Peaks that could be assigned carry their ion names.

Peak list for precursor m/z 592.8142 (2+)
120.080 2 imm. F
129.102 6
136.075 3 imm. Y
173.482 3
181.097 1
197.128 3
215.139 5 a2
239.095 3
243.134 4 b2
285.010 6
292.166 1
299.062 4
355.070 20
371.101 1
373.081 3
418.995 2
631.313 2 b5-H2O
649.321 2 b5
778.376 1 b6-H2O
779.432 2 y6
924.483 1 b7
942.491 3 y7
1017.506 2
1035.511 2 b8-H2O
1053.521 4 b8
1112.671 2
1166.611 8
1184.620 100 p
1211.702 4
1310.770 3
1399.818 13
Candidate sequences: {"ELYKDFKEL": "90%"}
Monoisotopic mass: 1183.6125 Da
Precursor mass error: +1.1 ppm
Intensity explained: 61%
Bond coverage: 5 of 8
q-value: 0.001
Species: Homo sapiens
Measured neutral mass: 1183.614 Da
Order not fixed by the main ion series: E1-L2, K4-D5, F6-K7

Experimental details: Sample: Homo sapiens. Sample details: run type: fraction series; strain: SK-N-MC expressing HLA-A*02:01; material: cells; health: Ewing sarcoma; treatment: untreated; extract: HLA class I peptides (bb7.2 immunoprecipitation); fraction: 1. Prep note: protease digestion skipped. Which instrument? Orbitrap Fusion.